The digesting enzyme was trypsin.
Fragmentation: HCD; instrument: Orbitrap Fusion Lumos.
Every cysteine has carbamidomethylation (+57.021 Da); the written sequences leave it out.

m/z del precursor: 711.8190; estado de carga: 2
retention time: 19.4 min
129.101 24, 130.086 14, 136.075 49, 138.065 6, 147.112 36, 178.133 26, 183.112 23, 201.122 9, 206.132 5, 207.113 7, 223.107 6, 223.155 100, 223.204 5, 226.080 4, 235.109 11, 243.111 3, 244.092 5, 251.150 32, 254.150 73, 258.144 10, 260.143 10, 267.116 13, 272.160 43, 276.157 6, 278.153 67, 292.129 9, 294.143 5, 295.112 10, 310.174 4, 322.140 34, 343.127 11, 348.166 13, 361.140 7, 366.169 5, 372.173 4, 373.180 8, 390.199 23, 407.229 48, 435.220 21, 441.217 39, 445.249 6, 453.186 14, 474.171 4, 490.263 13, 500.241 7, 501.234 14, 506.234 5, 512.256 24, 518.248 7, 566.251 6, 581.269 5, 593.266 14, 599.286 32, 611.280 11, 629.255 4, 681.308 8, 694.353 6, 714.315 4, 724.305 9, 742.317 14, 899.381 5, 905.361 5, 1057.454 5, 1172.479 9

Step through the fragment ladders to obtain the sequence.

The precursor at m/z 711.8190, charge 2+, has a neutral mass of 1421.623 Da.

y series, read from the C-terminus, starting from water plus a proton (19.018):
y1 147.112: +128.094 = K
y2 276.157: +129.045 = E
y3 390.199: +114.042 = N
y4 518.248: +128.049 = Q
y5 681.308: +163.060 = Y
y7 899.381: +218.073 = a gap that could be A + M(+15.99), or M + S
y9 1057.454: +158.073 = a gap that could be A + S, or G + T
y10 1172.479: +115.025 = D
Subtract the last y ion from the whole peptide (MH+): 250.15 = a gap that could be H + L/I

The b ladder begins at 1.007 (a proton) and is read from the N-terminus:
b2 251.150: +250.143 = a gap that could be H + L/I
b3 366.169: +115.019 = D
b? 611.280: +245.111 = an unresolved gap
b? 742.317: +131.037 = M
b? 905.361: +163.044 = Y

From b 611.280, y 899.381 and the neutral mass: 87.02 = S

Reading, N- to C-terminus: [250.143]D[158.073]SMYQNEK (unresolved stretches are given as masses).

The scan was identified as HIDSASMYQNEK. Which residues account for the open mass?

- HI: calculated 250.143, observed 250.143
- SA: calculated 158.069, observed 158.073
Its calculated mass is 1421.625 Da, and the precursor gives 1421.623.

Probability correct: 99%
Fragment ions: 129.101: y1-H2O, 130.086: y1-NH3, 136.075: immonium Y, 147.112: y1, 223.155: a2, 251.150: b2, 258.144: y2-H2O, 276.157: y2, 348.166: b3-H2O, 366.169: b3, 390.199: y3, 453.186: b8^2, 500.241: y4-H2O, 501.234: y4-NH3, 506.234: b5-H2O, 518.248: y4, 593.266: b6-H2O, 611.280: b6, 681.308: y5, 714.315: a7, 724.305: b7-H2O, 742.317: b7, 899.381: y7, 905.361: b8, 1057.454: y9, 1172.479: y10